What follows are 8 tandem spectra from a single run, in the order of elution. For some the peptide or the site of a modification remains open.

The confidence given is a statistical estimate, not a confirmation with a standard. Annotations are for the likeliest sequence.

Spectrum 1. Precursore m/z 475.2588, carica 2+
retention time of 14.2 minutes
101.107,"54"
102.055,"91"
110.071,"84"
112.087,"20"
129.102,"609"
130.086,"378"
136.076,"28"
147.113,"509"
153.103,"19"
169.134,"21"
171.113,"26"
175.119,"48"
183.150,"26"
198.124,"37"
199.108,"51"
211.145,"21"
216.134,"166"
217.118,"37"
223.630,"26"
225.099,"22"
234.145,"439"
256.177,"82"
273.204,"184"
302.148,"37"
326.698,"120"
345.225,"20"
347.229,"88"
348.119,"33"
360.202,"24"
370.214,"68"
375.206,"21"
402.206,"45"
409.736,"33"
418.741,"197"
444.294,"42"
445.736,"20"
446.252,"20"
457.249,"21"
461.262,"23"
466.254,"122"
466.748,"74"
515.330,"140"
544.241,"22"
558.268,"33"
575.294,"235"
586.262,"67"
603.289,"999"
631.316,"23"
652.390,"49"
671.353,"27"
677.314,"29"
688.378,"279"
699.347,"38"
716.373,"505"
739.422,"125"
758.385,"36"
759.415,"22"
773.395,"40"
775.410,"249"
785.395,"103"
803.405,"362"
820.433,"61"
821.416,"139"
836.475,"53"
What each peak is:
mz,ion
147.113,y1 +K
234.145,y2 +S
347.229,y3 +L
256.177,b2 +RV
603.289,b4 +W[Dioxidation]E
302.148,b4++
716.373,b5 +L
803.405,b6 +S
402.206,b6++
129.102,y1-H2O
130.086,y1-NH3
216.134,y2-H2O
217.118,y2-NH3
677.314,y5-NH3
586.262,b4-NH3
699.347,b5-NH3
785.395,b6-H2O
446.252,a3
575.294,a4
688.378,a5
775.410,a6
466.254,precursor-H2O++
466.748,precursor-NH3++
348.119,internal W[Dioxidation]E
101.107,Imm-K
102.055,Imm-E
112.087,Imm-R-NH3
Rank 1: RVW[Dioxidation]ELSK
Reliability: 0.90
Competing matches: -

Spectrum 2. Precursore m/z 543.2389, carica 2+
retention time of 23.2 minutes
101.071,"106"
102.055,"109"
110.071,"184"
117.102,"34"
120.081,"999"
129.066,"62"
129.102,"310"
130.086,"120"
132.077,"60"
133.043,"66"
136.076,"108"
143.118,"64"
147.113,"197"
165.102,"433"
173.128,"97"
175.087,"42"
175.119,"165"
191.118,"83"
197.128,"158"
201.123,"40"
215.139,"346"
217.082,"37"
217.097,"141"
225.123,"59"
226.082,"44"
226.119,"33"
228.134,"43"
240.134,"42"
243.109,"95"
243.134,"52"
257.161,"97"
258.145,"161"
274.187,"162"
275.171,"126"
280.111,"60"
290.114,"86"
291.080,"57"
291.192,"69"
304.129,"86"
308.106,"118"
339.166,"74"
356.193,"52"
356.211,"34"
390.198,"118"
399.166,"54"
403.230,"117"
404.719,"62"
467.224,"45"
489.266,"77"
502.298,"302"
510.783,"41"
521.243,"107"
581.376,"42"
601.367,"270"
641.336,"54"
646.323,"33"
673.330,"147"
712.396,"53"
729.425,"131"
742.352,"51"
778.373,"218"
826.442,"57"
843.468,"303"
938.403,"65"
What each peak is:
mz,ion
147.113,y1 +K
275.171,y2 +Q
390.198,y3 +D
489.266,y4 +V
778.373,y6 +SW[Oxidation]
938.403,y7 +C[Carbamidomethyl]
308.106,b2 +FC[Carbamidomethyl]
129.102,y1-H2O
130.086,y1-NH3
257.161,y2-H2O
258.145,y2-NH3
673.330,y5-H2O
280.111,a2
101.071,Imm-Q
120.081,Imm-F
133.043,Imm-C(cam)
Rank 1: FC[Carbamidomethyl]SW[Oxidation]VDQK
Reliability: 0.75
Competing matches: other, 0.25

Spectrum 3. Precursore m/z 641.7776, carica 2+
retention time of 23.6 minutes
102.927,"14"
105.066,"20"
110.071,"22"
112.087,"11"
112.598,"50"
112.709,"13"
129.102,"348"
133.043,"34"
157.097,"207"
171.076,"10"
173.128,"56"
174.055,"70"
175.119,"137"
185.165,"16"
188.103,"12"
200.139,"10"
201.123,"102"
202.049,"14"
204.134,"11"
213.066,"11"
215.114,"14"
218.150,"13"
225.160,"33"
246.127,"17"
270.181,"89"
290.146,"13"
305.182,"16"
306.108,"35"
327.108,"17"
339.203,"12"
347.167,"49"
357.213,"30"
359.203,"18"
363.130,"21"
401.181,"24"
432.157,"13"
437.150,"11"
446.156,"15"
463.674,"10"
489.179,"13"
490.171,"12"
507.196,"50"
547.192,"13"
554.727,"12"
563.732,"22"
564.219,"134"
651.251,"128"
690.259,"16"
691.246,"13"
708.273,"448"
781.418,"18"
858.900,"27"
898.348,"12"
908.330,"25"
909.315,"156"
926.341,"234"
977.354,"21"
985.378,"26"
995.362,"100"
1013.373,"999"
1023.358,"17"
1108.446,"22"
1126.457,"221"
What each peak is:
mz,ion
175.119,y1 +R
290.146,y2 +D
347.167,y3 +G
507.196,y4 +C[Carbamidomethyl]
564.219,y5 +G
651.251,y6 +S
708.273,y7 +G
926.341,y8 +W[Dioxidation]
463.674,y8++
1013.373,y9 +S
1126.457,y10 +I
563.732,y10++
157.097,b2 +GV
270.181,b3 +I
357.213,b4 +S
490.171,y4-NH3
547.192,y5-NH3
690.259,y7-H2O
691.246,y7-NH3
908.330,y8-H2O
909.315,y8-NH3
995.362,y9-H2O
554.727,y10-H2O++
339.203,b4-H2O
129.102,a2
173.128,internal IS-CO
201.123,internal IS
306.108,internal SW[Dioxidation]
363.130,internal SW[Dioxidation]G
112.087,Imm-R-NH3
133.043,Imm-C(cam)
Rank 1: GVISW[Dioxidation]GSGC[Carbamidomethyl]GDR
Reliability: 0.90
Competing matches: -

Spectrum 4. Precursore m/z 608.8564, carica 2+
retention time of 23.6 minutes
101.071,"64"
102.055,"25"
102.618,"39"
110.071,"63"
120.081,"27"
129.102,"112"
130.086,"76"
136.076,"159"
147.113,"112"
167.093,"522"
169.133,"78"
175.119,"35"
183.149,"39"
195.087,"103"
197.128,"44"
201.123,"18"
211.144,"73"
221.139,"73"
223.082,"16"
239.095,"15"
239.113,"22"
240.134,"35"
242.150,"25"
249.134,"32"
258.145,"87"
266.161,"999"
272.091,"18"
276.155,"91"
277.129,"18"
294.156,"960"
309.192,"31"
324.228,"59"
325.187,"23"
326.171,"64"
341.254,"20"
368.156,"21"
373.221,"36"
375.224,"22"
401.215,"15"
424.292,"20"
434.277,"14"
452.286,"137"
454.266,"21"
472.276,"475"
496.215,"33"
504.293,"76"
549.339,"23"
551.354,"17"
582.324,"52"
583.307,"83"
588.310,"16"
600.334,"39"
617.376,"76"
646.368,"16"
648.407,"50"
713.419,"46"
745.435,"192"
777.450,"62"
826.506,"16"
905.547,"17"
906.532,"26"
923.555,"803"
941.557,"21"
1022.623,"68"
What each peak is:
mz,ion
147.113,y1 +K
276.155,y2 +E
375.224,y3 +V
472.276,y4 +P
600.334,y5 +Q
713.419,y6 +I
826.506,y7 +L
923.555,y8 +P
1022.623,y9 +V
294.156,b2 +H[Carbamidomethyl]V
504.293,b4 +PL
617.376,b5 +I
309.192,b5++
745.435,b6 +Q
373.221,b6++
941.557,b8 +PV
129.102,y1-H2O
130.086,y1-NH3
258.145,y2-H2O
454.266,y4-H2O
582.324,y5-H2O
583.307,y5-NH3
905.547,y8-H2O
906.532,y8-NH3
167.093,a1
266.161,a2
169.133,internal VP-CO
183.149,internal PL-CO
197.128,internal VP
211.144,internal PL
242.150,internal IQ
324.228,internal PLI
325.187,internal QPV
326.171,internal PVE
452.286,internal PLIQ
549.339,internal PLIQP
648.407,internal PLIQPV
101.071,Imm-Q
102.055,Imm-E
110.071,Imm-H
Rank 1: H[Carbamidomethyl]VPLIQPVEK
Reliability: 0.70
Competing matches: [Carbamidomethyl]-HVPLIQPVEK, 0.20
Positional isomers that this scan does not fully resolve.

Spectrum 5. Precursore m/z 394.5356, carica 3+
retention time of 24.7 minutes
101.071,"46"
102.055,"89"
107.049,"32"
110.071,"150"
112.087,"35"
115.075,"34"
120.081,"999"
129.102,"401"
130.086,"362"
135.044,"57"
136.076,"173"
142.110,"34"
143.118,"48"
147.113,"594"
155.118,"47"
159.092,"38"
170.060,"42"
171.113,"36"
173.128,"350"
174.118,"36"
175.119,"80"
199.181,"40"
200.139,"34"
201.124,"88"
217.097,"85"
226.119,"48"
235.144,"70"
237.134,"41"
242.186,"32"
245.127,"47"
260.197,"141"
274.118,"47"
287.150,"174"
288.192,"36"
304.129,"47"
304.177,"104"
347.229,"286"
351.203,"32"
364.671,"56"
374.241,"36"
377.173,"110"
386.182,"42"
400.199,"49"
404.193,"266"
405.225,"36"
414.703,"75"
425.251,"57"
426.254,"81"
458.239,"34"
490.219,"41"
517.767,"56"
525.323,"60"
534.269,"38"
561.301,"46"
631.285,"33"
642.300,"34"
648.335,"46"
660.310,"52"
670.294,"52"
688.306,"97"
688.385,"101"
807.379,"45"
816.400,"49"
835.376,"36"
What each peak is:
mz,ion
147.113,y1 +K
260.197,y2 +L
347.229,y3 +S
174.118,y3++
648.335,y6 +D[Dehydrated]GF
517.767,y9++ +RTE
304.177,b2 +FR
405.225,b3 +T
534.269,b4 +E
631.285,b5 +D[Dehydrated]
688.306,b6 +G
835.376,b7 +F
129.102,y1-H2O
130.086,y1-NH3
242.186,y2-H2O
287.150,b2-NH3
670.294,b6-H2O
660.310,a6
807.379,a7
173.128,internal SL-CO
201.124,internal SL
102.055,Imm-E
112.087,Imm-R-NH3
120.081,Imm-F
Rank 1: FRTED[Dehydrated]GFSLK
Reliability: 0.90
Competing matches: -

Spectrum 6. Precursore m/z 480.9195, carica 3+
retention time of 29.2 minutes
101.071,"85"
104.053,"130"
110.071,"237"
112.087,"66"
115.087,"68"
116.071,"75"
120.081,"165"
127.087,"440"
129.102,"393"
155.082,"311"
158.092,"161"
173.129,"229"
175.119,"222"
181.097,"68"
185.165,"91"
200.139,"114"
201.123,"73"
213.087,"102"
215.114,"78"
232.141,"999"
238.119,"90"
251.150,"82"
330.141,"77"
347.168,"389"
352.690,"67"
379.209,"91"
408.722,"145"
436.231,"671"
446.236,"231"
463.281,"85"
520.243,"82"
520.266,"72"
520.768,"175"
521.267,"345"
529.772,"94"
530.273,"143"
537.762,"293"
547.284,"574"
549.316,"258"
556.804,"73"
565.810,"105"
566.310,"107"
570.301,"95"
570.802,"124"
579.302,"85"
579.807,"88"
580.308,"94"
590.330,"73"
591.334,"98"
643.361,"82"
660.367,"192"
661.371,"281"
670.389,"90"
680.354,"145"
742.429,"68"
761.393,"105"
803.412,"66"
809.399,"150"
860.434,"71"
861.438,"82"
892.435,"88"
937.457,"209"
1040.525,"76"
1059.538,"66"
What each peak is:
mz,ion
175.119,y1 +R
379.209,y3 +GF
436.231,y4 +G
549.316,y5 +I
680.354,y6 +M
809.399,y7 +E
937.457,y8 +Q
537.762,y9++ +H
155.082,b2 +GP
761.393,b7
892.435,b8 +M
158.092,y1-NH3
127.087,a2
101.071,Imm-Q
104.053,Imm-M
110.071,Imm-H
112.087,Imm-R-NH3
120.081,Imm-F
Rank 1: GPVIHQEMIGGFR
Reliability: 0.98
Competing matches: -

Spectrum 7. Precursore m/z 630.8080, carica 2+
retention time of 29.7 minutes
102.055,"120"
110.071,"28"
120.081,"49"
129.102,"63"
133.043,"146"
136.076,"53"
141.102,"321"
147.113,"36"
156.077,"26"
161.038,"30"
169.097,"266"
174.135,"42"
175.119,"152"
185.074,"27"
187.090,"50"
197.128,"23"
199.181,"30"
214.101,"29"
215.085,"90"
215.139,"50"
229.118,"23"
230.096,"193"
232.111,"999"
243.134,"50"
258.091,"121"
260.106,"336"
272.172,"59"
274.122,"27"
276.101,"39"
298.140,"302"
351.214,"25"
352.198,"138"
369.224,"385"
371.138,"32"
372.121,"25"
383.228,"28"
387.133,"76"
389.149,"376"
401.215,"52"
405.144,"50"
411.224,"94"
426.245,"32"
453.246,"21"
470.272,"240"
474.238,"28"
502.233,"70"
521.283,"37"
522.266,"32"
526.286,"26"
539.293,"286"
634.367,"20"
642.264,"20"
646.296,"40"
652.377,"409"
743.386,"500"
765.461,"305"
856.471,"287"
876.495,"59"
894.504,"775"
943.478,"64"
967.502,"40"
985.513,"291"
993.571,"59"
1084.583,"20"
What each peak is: none
Rank 1: not identified

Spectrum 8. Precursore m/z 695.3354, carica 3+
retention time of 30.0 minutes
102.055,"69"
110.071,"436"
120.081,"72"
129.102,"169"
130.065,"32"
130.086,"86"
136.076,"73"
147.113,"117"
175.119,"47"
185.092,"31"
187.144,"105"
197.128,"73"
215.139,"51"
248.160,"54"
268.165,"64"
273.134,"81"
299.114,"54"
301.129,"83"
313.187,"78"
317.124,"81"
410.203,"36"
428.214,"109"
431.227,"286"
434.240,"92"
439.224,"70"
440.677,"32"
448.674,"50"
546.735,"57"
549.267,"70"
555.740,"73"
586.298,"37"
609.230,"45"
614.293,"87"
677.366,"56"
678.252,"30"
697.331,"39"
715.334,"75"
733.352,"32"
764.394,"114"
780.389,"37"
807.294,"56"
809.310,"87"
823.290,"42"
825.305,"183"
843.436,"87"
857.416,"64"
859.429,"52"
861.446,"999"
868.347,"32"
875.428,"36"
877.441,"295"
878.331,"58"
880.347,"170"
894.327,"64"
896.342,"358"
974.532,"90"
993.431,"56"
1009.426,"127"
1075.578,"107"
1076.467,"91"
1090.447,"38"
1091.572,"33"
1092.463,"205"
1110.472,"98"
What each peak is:
mz,ion
147.113,y1 +K
248.160,y2 +T
434.240,y3 +W
549.267,y4 +D
677.366,y5 +K
764.394,y6 +S
861.446,y7 +P
431.227,y7++
974.532,y8 +I
1075.578,y9 +T
317.124,b2 +H[Oxidation]Y
609.230,b4 +YE
825.305,b6 +SE
896.342,b7 +A
448.674,b7++
1009.426,b8 +L
1110.472,b9 +T
555.740,b9++
129.102,y1-H2O
130.086,y1-NH3
843.436,y7-H2O
299.114,b2-H2O
678.252,b5-H2O
807.294,b6-H2O
878.331,b7-H2O
1092.463,b9-H2O
546.735,b9-H2O++
868.347,a7
185.092,internal PS
187.144,internal LT-CO
197.128,internal LT-H2O
215.139,internal LT
313.187,internal PSK
428.214,internal PSKD
614.293,internal PSKDW
102.055,Imm-E
110.071,Imm-H
136.076,Imm-Y
Rank 1: H[Oxidation]YYESEALTIPSKDWTK
Reliability: 0.70
Competing matches: other, 0.30

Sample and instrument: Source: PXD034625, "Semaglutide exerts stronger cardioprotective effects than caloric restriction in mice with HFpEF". The sample is from Mus musculus. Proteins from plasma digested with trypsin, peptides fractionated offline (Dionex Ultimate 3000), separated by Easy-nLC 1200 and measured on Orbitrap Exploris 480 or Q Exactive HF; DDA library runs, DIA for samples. Sample details: material: blood plasma. The sample was digested using trypsin. How were the ions fragmented? By HCD.